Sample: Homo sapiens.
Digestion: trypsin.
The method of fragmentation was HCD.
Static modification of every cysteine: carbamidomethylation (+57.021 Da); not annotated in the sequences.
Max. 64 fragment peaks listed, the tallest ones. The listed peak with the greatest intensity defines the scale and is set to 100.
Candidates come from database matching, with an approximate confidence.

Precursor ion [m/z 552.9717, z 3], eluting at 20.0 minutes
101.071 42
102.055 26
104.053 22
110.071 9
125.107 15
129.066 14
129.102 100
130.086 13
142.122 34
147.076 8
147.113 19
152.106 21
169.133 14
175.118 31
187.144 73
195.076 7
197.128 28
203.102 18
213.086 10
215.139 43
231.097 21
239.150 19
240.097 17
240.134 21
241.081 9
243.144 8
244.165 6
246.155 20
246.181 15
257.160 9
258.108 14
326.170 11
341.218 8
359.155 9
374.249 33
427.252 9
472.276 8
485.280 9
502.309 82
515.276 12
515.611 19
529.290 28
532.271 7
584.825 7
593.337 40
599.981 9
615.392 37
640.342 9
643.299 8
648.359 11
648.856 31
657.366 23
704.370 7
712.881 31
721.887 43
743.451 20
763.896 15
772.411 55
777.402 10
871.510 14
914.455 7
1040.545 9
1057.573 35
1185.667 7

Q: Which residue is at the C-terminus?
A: R = arginine.

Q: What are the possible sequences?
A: LTEQKGEQQIQKAR - high

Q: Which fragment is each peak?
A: 101.071 is imm Q | 102.055 is imm E | 175.118 is y1 | 187.144 is a2 | 197.128 is b2-H2O | 203.102 is internal TE-CO | 213.086 is internal TE-H2O | 215.139 is b2 | 231.097 is internal TE | 240.097 is internal EQ-H2O | 243.144 is y4-NH3++ | 246.155 is y2 | 257.160 is internal QK | 258.108 is internal EQ | 326.170 is b3-H2O | 359.155 is internal TEQ | 374.249 is y3 | 485.280 is y4-NH3 | 502.309 is y4 | 515.276 is y13+++ | 515.611 is y13+++ M+1 | 529.290 is y9++ | 584.825 is y10-NH3++ | 593.337 is y10++ | 615.392 is y5 | 648.359 is y11-H2O++ | 648.856 is y11-NH3++ | 712.881 is y12-H2O++ | 721.887 is y12++ | 743.451 is y6 | 763.896 is y13-NH3++ | 772.411 is y13++ | 871.510 is y7 | 914.455 is b8 | 1040.545 is y9-NH3 | 1057.573 is y9 | 1185.667 is y10